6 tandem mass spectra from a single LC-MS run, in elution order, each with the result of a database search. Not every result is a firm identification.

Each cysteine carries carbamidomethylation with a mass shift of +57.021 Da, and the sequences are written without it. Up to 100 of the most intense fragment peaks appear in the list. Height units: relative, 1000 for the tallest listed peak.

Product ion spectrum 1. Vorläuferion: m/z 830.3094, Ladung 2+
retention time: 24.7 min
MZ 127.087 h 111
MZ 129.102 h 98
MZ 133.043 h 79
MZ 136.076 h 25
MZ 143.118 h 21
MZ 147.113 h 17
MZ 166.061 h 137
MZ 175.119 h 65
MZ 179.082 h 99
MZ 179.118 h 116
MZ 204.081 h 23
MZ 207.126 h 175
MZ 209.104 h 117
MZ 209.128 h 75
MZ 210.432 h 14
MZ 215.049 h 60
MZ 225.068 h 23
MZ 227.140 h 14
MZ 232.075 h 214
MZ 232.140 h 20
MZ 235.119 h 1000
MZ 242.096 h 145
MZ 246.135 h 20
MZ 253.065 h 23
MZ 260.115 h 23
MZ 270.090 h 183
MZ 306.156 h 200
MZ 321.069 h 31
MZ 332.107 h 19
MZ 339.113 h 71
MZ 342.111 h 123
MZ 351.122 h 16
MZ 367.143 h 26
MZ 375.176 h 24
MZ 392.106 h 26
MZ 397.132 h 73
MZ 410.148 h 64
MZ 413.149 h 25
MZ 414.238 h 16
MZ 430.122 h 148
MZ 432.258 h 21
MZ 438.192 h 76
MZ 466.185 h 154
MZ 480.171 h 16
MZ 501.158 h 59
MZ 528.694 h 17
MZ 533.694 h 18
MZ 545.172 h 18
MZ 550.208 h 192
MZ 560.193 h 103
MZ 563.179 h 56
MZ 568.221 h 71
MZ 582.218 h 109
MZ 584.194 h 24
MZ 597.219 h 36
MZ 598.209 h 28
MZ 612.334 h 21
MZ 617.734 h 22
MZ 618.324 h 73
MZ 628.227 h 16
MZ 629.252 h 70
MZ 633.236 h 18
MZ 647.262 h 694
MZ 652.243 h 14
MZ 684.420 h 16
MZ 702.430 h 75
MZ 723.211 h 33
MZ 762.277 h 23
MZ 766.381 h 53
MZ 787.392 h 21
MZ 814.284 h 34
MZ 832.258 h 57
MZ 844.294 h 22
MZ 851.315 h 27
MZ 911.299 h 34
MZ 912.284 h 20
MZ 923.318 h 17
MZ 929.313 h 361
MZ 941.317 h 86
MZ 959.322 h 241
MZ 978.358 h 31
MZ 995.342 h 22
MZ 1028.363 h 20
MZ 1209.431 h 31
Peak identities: no assignments
Proposed peptide: no peptide assigned

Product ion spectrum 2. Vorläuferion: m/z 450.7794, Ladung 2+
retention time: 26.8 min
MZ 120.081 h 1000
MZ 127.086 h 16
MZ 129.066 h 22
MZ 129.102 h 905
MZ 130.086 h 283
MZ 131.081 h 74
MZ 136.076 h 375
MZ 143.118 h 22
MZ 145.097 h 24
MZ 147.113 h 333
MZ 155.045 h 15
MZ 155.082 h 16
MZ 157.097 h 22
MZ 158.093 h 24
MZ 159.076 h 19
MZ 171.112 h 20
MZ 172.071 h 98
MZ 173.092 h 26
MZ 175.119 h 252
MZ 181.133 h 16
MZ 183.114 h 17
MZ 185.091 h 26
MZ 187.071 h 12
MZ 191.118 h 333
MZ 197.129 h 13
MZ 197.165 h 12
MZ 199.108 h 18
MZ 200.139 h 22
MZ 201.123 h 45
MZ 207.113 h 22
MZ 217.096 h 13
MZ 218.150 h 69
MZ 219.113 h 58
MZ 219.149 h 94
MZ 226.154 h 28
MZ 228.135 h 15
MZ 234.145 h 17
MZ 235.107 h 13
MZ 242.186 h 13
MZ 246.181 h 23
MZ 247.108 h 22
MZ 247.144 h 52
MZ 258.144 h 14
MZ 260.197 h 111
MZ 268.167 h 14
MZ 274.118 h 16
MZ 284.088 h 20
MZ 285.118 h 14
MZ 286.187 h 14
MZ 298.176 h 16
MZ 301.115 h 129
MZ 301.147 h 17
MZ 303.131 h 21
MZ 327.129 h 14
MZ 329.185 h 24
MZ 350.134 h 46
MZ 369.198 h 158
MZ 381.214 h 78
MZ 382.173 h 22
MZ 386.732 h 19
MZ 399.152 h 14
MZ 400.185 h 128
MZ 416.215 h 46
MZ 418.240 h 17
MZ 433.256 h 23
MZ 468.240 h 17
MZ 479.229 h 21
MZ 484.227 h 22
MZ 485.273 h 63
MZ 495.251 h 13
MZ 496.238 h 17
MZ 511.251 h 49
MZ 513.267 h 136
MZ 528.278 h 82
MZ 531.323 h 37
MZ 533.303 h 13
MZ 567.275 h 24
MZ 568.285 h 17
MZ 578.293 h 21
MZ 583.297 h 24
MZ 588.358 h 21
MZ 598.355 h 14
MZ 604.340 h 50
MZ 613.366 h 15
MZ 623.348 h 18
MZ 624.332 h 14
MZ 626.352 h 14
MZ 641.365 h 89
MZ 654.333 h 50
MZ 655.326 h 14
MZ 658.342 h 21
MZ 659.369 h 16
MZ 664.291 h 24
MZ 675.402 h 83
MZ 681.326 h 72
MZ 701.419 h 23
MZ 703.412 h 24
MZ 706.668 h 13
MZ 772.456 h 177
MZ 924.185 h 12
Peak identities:
147.113: y1
260.197: y2
675.402: y6
772.456: y7
386.732: y7^2+
226.154: b2
528.278: b5
641.365: b6
129.102: y1-18
130.086: y1-17
242.186: y2-18
199.108: b4-17^2+
511.251: b5-17
623.348: b6-18
624.332: b6-17
613.366: a6
Proposed peptide: KPSTNILK (55%)
Looks chimeric with: TPVATASVR [z=2] - y1 175.119, b3 298.176, y5 533.303, y6 604.340, y7 703.412

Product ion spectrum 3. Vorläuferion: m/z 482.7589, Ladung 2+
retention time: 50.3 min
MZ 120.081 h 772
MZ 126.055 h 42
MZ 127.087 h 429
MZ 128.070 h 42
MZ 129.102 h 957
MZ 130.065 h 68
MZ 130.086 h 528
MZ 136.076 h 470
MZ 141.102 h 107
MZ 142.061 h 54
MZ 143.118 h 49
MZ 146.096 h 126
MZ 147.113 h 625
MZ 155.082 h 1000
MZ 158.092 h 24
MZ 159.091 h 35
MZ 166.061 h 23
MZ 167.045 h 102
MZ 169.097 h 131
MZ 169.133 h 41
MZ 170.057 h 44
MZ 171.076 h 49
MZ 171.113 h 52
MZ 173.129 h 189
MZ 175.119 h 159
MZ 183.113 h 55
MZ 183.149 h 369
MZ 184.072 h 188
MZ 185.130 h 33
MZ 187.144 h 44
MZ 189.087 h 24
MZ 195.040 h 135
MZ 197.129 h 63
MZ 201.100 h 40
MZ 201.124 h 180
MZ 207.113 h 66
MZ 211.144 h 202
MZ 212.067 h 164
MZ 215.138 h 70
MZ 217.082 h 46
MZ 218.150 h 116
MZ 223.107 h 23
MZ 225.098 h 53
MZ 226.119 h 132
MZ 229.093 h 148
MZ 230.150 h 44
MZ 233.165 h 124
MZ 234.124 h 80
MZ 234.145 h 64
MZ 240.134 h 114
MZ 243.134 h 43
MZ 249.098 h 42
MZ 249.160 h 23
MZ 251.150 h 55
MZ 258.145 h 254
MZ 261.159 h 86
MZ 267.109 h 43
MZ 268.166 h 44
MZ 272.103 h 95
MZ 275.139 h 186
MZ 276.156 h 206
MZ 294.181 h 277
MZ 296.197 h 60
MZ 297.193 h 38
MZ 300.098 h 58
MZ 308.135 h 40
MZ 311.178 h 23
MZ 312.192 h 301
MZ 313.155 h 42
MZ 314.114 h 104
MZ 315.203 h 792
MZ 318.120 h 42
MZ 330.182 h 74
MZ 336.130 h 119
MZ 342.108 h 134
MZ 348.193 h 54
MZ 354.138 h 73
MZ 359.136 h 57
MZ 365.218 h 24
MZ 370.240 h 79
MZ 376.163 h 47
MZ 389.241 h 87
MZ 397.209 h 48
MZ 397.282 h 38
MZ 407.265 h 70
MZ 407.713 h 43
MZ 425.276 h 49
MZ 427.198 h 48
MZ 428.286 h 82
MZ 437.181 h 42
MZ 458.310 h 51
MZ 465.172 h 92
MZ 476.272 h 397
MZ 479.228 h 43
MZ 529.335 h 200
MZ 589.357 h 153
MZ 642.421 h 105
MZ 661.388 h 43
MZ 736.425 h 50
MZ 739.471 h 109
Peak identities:
147.113: y1
276.156: y2
389.241: y3
476.272: y4
589.357: y5
736.425: y6
229.093: b2
376.163: b3
129.102: y1-18
130.086: y1-17
258.145: y2-18
212.067: b2-17
359.136: b3-17
201.100: a2
330.182: internal-FIS-18
348.193: internal-FIS
120.081: imm F
Proposed peptide: NNFISLEK (95%)

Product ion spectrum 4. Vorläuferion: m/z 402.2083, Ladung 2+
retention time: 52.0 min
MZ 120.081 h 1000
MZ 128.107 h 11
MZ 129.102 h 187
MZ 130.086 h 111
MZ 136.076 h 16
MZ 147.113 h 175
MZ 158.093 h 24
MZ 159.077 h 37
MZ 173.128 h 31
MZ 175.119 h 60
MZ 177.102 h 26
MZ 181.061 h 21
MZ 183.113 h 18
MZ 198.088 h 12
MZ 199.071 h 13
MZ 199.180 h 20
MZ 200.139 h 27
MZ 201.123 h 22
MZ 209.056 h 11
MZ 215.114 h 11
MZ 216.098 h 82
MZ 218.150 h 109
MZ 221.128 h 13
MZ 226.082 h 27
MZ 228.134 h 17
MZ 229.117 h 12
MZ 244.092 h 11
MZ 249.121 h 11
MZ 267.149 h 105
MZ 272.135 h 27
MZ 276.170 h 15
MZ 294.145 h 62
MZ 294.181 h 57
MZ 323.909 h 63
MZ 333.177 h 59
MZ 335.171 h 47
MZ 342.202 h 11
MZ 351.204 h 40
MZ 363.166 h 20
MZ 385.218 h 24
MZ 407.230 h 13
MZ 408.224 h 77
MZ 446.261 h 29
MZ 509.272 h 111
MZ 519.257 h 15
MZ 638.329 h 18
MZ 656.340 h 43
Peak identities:
147.113: y1
294.181: y2
351.204: y3
408.224: y4
509.272: y5
656.340: y6
129.102: y1-18
130.086: y1-17
276.170: y2-18
638.329: y6-18
267.149: a2
159.077: internal-TG
198.088: internal-TGG-18
216.098: internal-TGG
221.128: internal-FT-28
249.121: internal-FT
363.166: internal-FTGG
120.081: imm F
Proposed peptide: FFTGGFK (98%)

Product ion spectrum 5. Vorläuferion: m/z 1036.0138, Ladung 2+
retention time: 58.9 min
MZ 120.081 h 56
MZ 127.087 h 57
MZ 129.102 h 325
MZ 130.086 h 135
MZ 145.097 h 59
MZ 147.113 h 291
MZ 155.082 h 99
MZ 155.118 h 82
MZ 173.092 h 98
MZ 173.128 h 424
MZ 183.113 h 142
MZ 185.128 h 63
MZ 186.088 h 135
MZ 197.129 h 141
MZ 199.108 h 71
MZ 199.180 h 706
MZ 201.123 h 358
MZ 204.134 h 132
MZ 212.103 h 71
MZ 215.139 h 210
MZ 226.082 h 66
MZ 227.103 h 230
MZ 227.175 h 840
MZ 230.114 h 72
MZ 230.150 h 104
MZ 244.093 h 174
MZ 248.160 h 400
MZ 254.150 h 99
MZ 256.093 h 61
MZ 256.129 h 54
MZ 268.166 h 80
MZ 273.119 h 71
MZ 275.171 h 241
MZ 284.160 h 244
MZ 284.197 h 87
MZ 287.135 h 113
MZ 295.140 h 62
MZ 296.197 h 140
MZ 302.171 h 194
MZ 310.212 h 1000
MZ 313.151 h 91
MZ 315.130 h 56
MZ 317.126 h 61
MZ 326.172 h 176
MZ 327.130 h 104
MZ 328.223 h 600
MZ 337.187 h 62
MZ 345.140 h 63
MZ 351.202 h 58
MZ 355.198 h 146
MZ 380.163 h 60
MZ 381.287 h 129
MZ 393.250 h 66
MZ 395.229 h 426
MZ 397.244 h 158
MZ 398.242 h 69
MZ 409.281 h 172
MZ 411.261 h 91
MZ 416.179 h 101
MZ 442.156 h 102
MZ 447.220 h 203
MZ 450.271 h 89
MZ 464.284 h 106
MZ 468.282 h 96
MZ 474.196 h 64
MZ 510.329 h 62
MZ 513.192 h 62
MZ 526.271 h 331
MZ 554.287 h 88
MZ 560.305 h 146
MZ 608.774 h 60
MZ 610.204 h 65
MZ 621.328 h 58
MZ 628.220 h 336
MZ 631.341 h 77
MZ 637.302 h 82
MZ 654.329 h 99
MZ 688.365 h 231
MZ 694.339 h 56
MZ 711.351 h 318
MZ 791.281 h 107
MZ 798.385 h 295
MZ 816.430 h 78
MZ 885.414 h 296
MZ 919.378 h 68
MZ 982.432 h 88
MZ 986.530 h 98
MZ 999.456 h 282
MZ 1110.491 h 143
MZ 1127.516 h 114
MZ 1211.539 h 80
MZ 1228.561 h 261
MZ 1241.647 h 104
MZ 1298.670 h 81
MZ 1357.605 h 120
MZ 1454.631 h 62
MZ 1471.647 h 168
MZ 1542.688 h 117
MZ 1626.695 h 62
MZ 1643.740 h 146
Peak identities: no assignments
Proposed peptide: unassigned

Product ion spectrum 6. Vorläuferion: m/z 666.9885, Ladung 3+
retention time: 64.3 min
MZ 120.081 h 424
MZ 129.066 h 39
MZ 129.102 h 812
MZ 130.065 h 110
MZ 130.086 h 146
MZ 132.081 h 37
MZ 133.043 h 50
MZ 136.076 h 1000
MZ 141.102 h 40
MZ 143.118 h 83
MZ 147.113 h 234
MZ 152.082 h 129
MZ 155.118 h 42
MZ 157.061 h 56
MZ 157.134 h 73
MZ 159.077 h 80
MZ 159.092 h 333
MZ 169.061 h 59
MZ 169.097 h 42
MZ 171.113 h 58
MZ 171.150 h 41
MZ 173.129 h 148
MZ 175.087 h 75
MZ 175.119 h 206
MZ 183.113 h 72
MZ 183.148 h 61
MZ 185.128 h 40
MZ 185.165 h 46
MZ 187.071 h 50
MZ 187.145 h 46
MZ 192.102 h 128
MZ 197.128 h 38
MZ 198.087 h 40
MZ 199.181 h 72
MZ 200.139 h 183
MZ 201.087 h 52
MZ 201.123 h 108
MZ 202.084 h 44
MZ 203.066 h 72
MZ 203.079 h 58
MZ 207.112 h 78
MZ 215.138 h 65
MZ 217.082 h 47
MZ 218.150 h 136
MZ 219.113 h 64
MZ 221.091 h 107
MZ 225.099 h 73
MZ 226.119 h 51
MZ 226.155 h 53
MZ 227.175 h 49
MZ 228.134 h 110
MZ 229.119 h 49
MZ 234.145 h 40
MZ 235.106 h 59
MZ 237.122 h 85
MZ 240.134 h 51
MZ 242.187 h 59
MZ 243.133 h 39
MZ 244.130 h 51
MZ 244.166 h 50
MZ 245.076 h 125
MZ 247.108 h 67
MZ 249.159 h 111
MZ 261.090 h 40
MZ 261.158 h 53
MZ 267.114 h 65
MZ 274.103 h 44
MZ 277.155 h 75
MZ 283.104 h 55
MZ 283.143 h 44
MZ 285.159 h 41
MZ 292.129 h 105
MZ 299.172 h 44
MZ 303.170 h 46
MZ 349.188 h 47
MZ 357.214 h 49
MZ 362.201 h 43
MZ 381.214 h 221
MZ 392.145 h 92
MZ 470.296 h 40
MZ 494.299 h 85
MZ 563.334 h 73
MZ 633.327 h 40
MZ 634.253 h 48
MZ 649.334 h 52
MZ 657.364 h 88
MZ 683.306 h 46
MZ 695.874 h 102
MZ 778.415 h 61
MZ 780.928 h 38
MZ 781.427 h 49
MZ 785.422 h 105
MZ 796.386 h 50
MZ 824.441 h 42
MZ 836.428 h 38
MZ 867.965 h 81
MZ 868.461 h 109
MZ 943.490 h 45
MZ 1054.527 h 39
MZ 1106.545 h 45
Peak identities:
147.113: y1
218.150: y2
381.214: y3
494.299: y4
657.364: y5
785.422: y7
943.490: y9
242.187: b2
357.214: b3
633.327: b5
796.386: b6
129.102: y1-18
130.086: y1-17
200.139: y2-18
201.123: y2-17
868.461: y8-18
1054.527: y10-18
292.129: internal-GAY
392.145: internal-DEF
120.081: imm F
136.076: imm Y
Proposed peptide: IKDEFYMEGTGAYIYAK (99%)

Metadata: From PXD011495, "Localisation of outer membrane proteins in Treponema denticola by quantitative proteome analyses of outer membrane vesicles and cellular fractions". Biological source: Treponema denticola ATCC 35405. Experimental condition: strain: ATCC 35405. The digestion used trypsin. Mass spectrometer: Q Exactive.